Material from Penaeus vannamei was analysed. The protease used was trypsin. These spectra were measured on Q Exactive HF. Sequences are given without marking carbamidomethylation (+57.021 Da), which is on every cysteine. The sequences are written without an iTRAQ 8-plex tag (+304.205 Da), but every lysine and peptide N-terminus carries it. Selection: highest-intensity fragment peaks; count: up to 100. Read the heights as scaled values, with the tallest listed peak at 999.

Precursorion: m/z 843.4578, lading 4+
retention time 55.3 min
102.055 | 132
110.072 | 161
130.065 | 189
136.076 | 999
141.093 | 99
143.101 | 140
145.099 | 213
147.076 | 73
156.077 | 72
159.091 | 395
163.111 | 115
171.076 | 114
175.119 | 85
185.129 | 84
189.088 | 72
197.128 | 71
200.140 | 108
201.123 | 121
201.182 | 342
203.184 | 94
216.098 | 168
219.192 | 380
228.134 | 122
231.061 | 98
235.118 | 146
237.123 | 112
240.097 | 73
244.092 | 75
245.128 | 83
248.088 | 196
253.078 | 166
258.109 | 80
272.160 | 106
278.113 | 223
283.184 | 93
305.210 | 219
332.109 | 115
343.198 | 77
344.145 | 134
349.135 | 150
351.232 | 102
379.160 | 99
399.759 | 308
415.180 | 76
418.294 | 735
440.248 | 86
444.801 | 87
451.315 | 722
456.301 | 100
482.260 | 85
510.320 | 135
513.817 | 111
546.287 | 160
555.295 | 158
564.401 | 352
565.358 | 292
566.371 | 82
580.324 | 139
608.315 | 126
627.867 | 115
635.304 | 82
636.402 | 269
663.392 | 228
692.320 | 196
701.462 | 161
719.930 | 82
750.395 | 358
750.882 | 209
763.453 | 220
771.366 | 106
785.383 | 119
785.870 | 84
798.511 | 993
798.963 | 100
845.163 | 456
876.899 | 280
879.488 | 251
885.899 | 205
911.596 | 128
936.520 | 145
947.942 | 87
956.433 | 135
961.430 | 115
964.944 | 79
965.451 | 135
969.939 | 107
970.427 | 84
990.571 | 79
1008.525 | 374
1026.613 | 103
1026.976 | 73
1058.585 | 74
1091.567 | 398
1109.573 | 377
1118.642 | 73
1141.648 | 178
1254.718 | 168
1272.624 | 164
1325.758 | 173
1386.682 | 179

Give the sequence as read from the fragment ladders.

Taking the precursor at m/z 843.4578 with its charge of 4+, we get a neutral mass of 3369.802 Da.

y fragments, read from the C-terminus, starting with one water and one proton (19.018):
y1 451.315: +432.297 = K(+304.21)
y2 564.401: +113.086 = L/I
y3 701.462: +137.061 = H
y4 798.511: +97.049 = P
y5 911.596: +113.085 = L/I
y6 1026.613: +115.017 = D
y7 1141.648: +115.035 = D
y8 1254.718: +113.070 = L/I
y9 1325.758: +71.040 = A
Subtract the last y ion from the whole peptide (MH+): 2045.05 = a stretch of undetermined residues

Series: b; read from: N-terminus; start: a proton (1.007):
b1 418.294: +417.287 = L/I with the terminal +304.21
b2 565.358: +147.064 = F
b3 636.402: +71.044 = A
b5 879.488: +243.086 = perhaps D + Q, or E + N, or G + W (order unknown)
b6 1008.525: +129.037 = E
b7 1109.573: +101.048 = T
b8 1272.624: +163.051 = Y
b9 1386.682: +114.058 = N

Joining the ladders at b 1386.682 and y 1325.758: 659.38 = a stretch of undetermined residues

Reading, N- to C-terminus: LFA[gap 243.086]ETYN[gap 659.38]ALDDLPHLK (unresolved stretches are given as masses). L = Leu or Ile.

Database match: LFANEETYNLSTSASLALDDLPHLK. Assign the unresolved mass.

- NE: calculated 243.086, observed 243.086
- LSTSASL: calculated 659.349, observed 659.38
Total: 3369.792 Da calculated, 3369.802 Da from the precursor.

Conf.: firm, 99%
Fragment matches: 451.315 (y1); 564.401 (y2); 701.462 (y3); 351.232 (y3 2+); 798.511 (y4); 399.759 (y4 2+); 911.596 (y5); 456.301 (y5 2+); 1026.613 (y6); 513.817 (y6 2+); 1141.648 (y7); 1254.718 (y8); 627.867 (y8 2+); 1325.758 (y9); 663.392 (y9 2+); 719.930 (y10 2+); 763.453 (y11 2+); 798.963 (y12 2+); 936.520 (y15 2+); 418.294 (b1); 565.358 (b2); 636.402 (b3); 879.488 (b5); 1008.525 (b6); 1109.573 (b7); 1272.624 (b8); 1386.682 (b9); 1091.567 (b7-H2O); 171.076 (internal-ST-H2O); 185.129 (internal-LA); 189.088 (internal-ST); 200.140 (internal-NL-CO); 201.123 (internal-LS); 216.098 (internal-NE-CO); 228.134 (internal-NL); 231.061 (internal-DD); 235.118 (internal-PH); 244.092 (internal-NE); 272.160 (internal-ASL); 278.113 (internal-YN); 343.198 (internal-ASLA); 344.145 (internal-LDD); 379.160 (internal-TYN); 415.180 (internal-ALDD); 102.055 (imm. E); 110.072 (imm. H); 136.076 (imm. Y); 305.210 (tag ion)